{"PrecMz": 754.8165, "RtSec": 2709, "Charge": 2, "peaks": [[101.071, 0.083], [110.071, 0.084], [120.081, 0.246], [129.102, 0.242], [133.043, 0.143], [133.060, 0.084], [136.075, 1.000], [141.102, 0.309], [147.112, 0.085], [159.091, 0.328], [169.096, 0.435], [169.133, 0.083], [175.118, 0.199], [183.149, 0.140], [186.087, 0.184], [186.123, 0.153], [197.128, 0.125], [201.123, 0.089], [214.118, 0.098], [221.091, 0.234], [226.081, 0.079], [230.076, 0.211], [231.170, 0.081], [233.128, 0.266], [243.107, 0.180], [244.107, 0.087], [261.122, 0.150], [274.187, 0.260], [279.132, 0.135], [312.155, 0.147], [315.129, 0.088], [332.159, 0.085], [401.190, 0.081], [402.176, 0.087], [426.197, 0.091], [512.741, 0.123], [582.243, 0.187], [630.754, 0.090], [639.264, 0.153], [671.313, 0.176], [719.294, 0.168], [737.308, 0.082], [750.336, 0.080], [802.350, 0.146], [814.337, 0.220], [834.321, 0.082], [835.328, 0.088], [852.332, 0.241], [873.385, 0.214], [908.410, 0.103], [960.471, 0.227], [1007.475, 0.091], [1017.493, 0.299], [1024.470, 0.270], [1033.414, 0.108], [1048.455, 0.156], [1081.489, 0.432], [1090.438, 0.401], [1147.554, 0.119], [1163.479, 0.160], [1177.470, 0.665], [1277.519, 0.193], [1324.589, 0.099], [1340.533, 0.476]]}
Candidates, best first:
1. APYSGC[Carbamidomethyl]AMGEYFR (prob. 99%)
Modifications: carbamidomethylation on C6 | Chemical formula: C66H93N17O20S2 | Monoisotopic mass: 1507.6224 Da | Mass error: -2.6 ppm | Intensity explained: 39% | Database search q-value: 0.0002 | Protein: ATP synthase subunit alpha (LOC116299282, A0A6P8ICY6) | Location: 291-303 | Peptide ends: one end was not made by the enzyme | Stretches of unproven order: G9-F12
Assignments:
y1+ +R 175.118
y5+ 671.313
y6+ +M 802.350
y7+ +A 873.385
y8+ +C[Carbamidomethyl] 1033.414
y9+ +G 1090.438
y10+ +S 1177.470
y11+ +Y 1340.533
y12++ +P 719.294
b2+ +AP 169.096
b3+ +Y 332.159
a2+ 141.102
imm(F) 120.081
imm(C(cam)) 133.043
imm(Y) 136.075

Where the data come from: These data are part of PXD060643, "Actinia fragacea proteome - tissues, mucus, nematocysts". Sample: Actinia fragacea. Conditions of this sample: extract: SDT buffer protein extract, trypsin digest. The enzyme used for digestion was trypsin. Instrument of acquisition: Q Exactive HF.